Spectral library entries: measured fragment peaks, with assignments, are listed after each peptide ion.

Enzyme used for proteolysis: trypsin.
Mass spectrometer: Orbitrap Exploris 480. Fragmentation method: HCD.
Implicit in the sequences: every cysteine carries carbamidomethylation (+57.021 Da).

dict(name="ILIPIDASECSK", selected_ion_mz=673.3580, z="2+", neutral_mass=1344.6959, ms2=[
    (110.07, 13),
    (115.09, 11),
    (120.08, 21),
    (129.10, 28, "y1-H2O"),
    (130.09, 7, "y1-NH3"),
    (136.07, 17),
    (143.08, 14),
    (147.11, 13, "y1"),
    (169.10, 6),
    (171.11, 5),
    (175.12, 11),
    (183.15, 32, "IP-CO internal"),
    (187.07, 5, "DA internal"),
    (199.18, 59, "a2"),
    (201.12, 9, "ID-CO internal"),
    (211.14, 15, "IP internal"),
    (215.14, 8),
    (227.10, 6),
    (227.17, 100, "b2"),
    (229.12, 5, "ID internal"),
    (326.17, 9, "PID internal"),
    (394.17, 10, "y3"),
    (397.21, 5, "PIDA internal"),
    (503.73, 25, "y9++"),
    (520.31, 10),
    (523.21, 6, "y4"),
    (560.27, 6, "y10++"),
    (610.24, 10, "y5"),
    (681.28, 14, "y6"),
    (706.37, 7),
    (785.38, 7),
    (796.31, 42, "y7"),
    (869.43, 8),
    (870.45, 6),
    (889.45, 7),
    (909.39, 15, "y8"),
    (988.43, 5, "y9-H2O"),
    (1006.44, 89, "y9"),
    (1084.53, 12),
    (1119.52, 10, "y10")
])
Probability correct: 99%